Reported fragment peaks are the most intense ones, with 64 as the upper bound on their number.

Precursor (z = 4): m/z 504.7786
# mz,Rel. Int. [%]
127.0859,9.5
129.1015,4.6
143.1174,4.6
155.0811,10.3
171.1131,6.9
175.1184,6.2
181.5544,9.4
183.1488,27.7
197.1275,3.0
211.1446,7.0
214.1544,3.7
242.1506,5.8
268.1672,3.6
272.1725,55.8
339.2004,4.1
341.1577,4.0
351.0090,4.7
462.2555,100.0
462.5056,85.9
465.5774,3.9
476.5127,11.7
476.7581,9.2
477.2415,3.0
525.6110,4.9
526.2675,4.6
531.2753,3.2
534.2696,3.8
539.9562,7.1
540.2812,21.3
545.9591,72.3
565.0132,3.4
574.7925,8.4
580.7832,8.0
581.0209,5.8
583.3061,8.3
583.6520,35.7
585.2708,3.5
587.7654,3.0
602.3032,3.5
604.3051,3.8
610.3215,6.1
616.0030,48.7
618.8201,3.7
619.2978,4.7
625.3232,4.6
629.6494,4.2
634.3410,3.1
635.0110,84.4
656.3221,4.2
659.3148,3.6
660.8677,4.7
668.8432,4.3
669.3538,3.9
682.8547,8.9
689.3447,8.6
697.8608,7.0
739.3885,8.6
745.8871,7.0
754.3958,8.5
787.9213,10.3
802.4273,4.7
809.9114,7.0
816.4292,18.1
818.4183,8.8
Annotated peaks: y1 +R at 175.1184; y2 +P at 272.1725; y9++ at 583.3061; y11++ +QT at 697.8608; y11+++ at 465.5774; y12++ +L at 754.3958; y13+++ +Q at 545.9591; y14+++ +I at 583.6520; y15+++ +P at 616.0030; y15++++ at 462.2555; y16+++ +G at 635.0110; y16++++ at 476.5127; b2 +LG at 171.1131; b3 +P at 268.1672; y8-NH3++ at 526.2675; y9-NH3++ at 574.7925; y10-NH3++ at 625.3232; y11-NH3++ at 689.3447; y12-NH3++ at 745.8871; y13-NH3++ at 809.9114; a2 at 143.1174; int. GP-CO at 127.0859; int. GP at 155.0811; int. PI-CO at 183.1488; int. PI at 211.1446; int. IQ-CO at 214.1544; int. IQ at 242.1506; int. PIQ at 339.2004; y15++++ iso1 at 462.5056
Proposed peptides: {"LGPIQLQTPPRREEEPR": "99%"}
Chemical formula: C87H146N28O27; Matched intensity: 76%; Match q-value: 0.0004; From protein: Scavenger receptor cysteine-rich domain-containing protein DMBT1 (DMBT1, Q9UGM3); Protein positions: 2397-2413; Species: Homo sapiens

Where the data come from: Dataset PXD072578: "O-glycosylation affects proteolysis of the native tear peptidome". The biological source of the sample is Homo sapiens. Sample details: material: tear fluid; extract: endogenous peptides (10 kDa filtrate). No protease was added before measurement. The instrument was Orbitrap Eclipse, and the fragmentation method was HCD.